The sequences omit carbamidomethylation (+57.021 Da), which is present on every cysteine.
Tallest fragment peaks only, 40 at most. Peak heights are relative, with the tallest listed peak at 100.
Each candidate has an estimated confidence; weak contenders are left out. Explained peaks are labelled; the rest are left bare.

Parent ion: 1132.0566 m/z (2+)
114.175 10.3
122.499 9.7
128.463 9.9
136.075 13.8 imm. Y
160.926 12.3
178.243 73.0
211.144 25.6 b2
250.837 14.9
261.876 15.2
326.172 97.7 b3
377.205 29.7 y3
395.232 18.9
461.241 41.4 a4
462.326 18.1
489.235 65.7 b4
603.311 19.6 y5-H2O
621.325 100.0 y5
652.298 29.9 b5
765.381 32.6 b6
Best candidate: (+26)-ALDYYLLM(ox)DAFGNIPFTEK (weak, 40%); something unlisted (weak, 60%)

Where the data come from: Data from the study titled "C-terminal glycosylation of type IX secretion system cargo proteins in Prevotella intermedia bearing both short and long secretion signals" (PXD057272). The sample originates from Prevotella intermedia ATCC 25611 = DSM 20706. Conditions of this sample: strain: ATCC 25611; medium: brain-heart infusion and tryptic soy broth with hemin, vitamin K and cysteine; time: 24 h growth. Digestion: trypsin. Acquired on Orbitrap Fusion Lumos.